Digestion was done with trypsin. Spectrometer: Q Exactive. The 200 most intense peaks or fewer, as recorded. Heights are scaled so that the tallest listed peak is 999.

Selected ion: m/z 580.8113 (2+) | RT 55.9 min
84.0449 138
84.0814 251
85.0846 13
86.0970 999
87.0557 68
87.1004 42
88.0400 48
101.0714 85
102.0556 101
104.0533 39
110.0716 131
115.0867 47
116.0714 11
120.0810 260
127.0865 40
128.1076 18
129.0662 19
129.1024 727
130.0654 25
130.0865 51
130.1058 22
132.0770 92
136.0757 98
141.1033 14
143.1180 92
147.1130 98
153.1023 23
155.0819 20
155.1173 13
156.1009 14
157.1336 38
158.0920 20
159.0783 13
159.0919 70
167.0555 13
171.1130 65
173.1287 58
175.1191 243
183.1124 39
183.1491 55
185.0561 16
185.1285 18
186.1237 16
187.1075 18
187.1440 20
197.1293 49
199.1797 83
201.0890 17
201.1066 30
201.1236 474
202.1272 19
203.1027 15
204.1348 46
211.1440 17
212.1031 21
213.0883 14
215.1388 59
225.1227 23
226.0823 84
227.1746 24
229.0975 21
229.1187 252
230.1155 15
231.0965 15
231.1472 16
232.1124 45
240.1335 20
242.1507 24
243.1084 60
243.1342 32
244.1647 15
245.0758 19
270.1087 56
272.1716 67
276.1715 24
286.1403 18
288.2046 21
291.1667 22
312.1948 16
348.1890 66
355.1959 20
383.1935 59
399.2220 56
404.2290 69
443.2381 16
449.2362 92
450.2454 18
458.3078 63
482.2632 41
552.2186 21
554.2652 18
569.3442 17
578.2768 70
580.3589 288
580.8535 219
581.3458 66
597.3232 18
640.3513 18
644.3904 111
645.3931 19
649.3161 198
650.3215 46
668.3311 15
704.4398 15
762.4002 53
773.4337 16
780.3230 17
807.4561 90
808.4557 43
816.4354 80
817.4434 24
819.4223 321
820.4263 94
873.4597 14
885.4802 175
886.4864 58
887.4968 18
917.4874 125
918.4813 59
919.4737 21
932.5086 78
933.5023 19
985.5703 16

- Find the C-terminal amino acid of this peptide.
  Lysine, written K.

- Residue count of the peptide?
  Length: 12 residues.

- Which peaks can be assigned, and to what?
  147.1130 → y1
204.1348 → y2
291.1667 → y3
348.1890 → y4
449.2362 → y5
578.2768 → y6
649.3161 → y7
762.4002 → y8
819.4223 → y9
932.5086 → y10
229.1187 → b2
399.2220 → b4
129.1024 → y1-H2O
130.0865 → y1-NH3
186.1237 → y2-H2O
187.1075 → y2-NH3
88.0400 → a1
201.1236 → a2
242.1507 → internal GIA
84.0449 → imm(E-H2O)
84.0814 → imm(K-NH3)
86.0970 → imm(L/I)
102.0556 → imm(E)
85.0846 → imm(K-NH3) isotope
87.1004 → imm(L/I) isotope
130.1058 → y1-H2O isotope
202.1272 → a2 isotope
650.3215 → y7 isotope
820.4263 → y9 isotope

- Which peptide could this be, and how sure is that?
  * DIIGIAETGSGK, 99%

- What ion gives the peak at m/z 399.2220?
  It is b4 at m/z 399.2220: the first 4 residues (DIIG), charge 1+.

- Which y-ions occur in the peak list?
  y1, y2, y3, y4, y5, y6, y7, y8, y9 and y10.

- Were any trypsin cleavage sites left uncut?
  Count: 0.

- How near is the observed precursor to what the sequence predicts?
  Since the calculated m/z is 580.8115, the error works out to -0.4 ppm.